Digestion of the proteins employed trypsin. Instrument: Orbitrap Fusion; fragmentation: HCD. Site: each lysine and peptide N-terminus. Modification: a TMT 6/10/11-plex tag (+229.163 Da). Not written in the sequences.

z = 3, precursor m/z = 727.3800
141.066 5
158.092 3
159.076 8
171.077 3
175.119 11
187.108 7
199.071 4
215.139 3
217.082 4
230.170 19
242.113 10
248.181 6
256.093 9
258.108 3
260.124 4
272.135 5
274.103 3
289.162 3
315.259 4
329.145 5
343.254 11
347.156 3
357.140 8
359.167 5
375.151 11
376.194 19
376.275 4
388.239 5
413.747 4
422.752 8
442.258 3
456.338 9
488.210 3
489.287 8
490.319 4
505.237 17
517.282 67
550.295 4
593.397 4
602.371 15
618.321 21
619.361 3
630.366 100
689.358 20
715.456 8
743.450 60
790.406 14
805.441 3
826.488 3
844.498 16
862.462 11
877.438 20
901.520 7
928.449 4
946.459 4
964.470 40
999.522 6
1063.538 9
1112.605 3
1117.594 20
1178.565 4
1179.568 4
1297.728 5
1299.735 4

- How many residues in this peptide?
  It contains 19 residues.

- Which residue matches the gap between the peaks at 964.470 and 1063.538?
  The spacing comes out at 99.068. That corresponds to valine (V), residue mass 99.068.

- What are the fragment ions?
  y1 +R (175.119) | y2 +N (289.162) | y3 +S (376.194) | y4 +E (505.237) | y5 +I (618.321) | y6 +A (689.358) | y7 +T (790.406) | y8 +S (877.438) | y9 +S (964.470) | y10 +V (1063.538) | y11 +D (1178.565) | b2 +GT (388.239) | b3 +E (517.282) | b4 +I (630.366) | b5 +I (743.450) | b6 +T (844.498) | b7 +G (901.520) | b9 +TD (1117.594) | y1-NH3 (158.092) | y2-NH3 (272.135) | y3-NH3 (359.167) | y4-NH3 (488.210) | y9-H2O (946.459) | b6-H2O (826.488) | a3 (489.287) | a4 (602.371) | a5 (715.456) | internal-TG-H2O (141.066) | internal-TG (159.076) | internal-VS (187.108) | internal-TD-H2O (199.071) | internal-IT (215.139) | internal-TD (217.082) | internal-TGT-H2O (242.113) | internal-GTD-H2O (256.093) | internal-TGT (260.124) | internal-GTD (274.103) | internal-SSTA (347.156) | internal-TGTD (375.151) | cleaved tag (230.170) | y11 isotope (1179.568)

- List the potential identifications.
  GTEIITGTDVSSTAIESNR, 0.99